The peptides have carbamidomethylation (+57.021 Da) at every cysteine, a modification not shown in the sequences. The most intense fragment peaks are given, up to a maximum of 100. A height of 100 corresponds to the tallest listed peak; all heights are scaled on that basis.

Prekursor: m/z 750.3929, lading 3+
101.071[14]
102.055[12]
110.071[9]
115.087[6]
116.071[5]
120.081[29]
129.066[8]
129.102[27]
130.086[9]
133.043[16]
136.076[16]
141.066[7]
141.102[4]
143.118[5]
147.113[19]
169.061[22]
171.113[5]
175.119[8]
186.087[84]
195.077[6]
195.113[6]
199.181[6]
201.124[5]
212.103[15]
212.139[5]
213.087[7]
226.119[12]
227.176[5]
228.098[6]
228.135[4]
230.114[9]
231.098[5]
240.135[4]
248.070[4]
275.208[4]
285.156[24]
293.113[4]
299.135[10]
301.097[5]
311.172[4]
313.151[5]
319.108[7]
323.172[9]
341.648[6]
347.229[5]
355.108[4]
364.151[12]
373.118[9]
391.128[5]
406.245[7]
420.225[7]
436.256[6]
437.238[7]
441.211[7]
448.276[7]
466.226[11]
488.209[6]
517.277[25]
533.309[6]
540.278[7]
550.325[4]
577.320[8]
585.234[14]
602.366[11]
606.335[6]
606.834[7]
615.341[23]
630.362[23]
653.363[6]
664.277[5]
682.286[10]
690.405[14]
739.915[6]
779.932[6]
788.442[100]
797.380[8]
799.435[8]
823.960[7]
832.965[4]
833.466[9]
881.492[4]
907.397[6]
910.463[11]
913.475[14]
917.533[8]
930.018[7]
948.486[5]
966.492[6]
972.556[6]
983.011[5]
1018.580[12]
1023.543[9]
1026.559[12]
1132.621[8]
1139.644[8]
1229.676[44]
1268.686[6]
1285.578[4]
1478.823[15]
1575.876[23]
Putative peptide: GQVASCAPPLEILNGEIN[-17.0265]GAKK
Match probability: 0.65
Competing matches: GQVASCAPPLEILN[-17.0265]GEINGAKK (0.05)
Fragment matches for the leading candidate: 147.113 (y1), 275.208 (y2), 799.435 (y8), 913.475 (y9), 1026.559 (y10), 1139.644 (y11), 1268.686 (y12), 1478.823 (y14), 739.915 (y14^2), 1575.876 (y15), 788.442 (y15^2), 823.960 (y16^2), 983.011 (y19^2), 186.087 (b2), 285.156 (b3), 129.102 (y1-H2O), 130.086 (y1-NH3), 779.932 (y15-NH3^2), 1023.543 (y20-H2O^2), 169.061 (b2-NH3), 301.097 (int(ASC-H2O)), 319.108 (int(ASC)), 437.238 (int(PPLE)), 550.325 (int(PPLEI)), 101.071 (Q immonium), 102.055 (E immonium), 133.043 (C(cam) immonium)

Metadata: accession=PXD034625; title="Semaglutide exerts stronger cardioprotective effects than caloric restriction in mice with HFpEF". Taxon: Mus musculus. The sample: material: blood plasma. Digestion protease: trypsin. Tandem mass spectra were obtained by HCD.